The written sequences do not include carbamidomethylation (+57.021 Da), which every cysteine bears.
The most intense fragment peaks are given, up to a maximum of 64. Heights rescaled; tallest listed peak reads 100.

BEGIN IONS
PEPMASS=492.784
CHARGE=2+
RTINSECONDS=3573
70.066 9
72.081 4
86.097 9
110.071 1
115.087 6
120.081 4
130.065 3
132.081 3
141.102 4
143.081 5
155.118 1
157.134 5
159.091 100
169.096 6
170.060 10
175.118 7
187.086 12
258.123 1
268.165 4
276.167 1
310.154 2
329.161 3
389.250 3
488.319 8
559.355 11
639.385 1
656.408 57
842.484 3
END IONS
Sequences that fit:
1. AAWPAVLTR - 99%
PTMs: none; Chemical formula: C46H73N13O11; Theoretical neutral mass: 983.5553 Da; Intensity explained: 86%; Backbone bonds with an ion: 7 of 8; Precursor neutral mass: 983.553 Da; Order not fixed by the main ion series: none
Ion assignments:
  70.07 Imm-P
  72.08 Imm-V
  86.10 Imm-L/I
  115.09 a2
  141.10 internal-PA-CO
  143.08 b2
  159.09 Imm-W
  169.10 internal-PA
  175.12 y1
  258.12 internal-AW
  268.17 internal-PAV
  276.17 y2
  329.16 b3
  389.25 y3
  488.32 y4
  559.36 y5
  639.39 y6-NH3
  656.41 y6
  842.48 y7

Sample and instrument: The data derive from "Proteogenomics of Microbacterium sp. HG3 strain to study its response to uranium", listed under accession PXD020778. Material from Microbacterium sp. was analysed. The sample: strain: HG3. Proteolytic enzyme: trypsin. Acquisition instrument: Q Exactive HF.